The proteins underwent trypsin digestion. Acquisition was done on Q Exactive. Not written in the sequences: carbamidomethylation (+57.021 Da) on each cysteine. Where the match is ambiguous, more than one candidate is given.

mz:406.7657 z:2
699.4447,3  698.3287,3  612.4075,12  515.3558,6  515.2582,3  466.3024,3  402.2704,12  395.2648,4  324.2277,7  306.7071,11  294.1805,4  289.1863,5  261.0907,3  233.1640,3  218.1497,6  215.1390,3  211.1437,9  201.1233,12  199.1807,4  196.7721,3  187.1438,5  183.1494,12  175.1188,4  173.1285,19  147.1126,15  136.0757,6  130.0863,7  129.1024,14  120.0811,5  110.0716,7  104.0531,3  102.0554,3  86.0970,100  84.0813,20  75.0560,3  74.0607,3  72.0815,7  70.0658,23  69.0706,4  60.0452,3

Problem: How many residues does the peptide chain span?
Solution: Peptide length = 8 residues.

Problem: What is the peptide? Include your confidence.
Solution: ISPILAAK (almost certain)

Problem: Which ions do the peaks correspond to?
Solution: 60.05 [S immonium], 70.07 [P immonium], 84.08 [K-NH3 immonium], 86.10 [L/I immonium], 129.10 [y1-H2O], 130.09 [y1-NH3], 147.11 [y1], 173.13 [a2], 183.15 [internal PI-CO], 201.12 [b2], 211.14 [internal PI], 218.15 [y2], 289.19 [y3], 306.71 [y6^2], 324.23 [internal PIL], 395.26 [internal PILA], 402.27 [y4], 466.30 [internal PILAA], 515.36 [y5], 612.41 [y6], 699.44 [y7]

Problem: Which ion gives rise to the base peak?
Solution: mz=86.0970; ion=L/I immonium; description=the immonium ion of leucine or isoleucine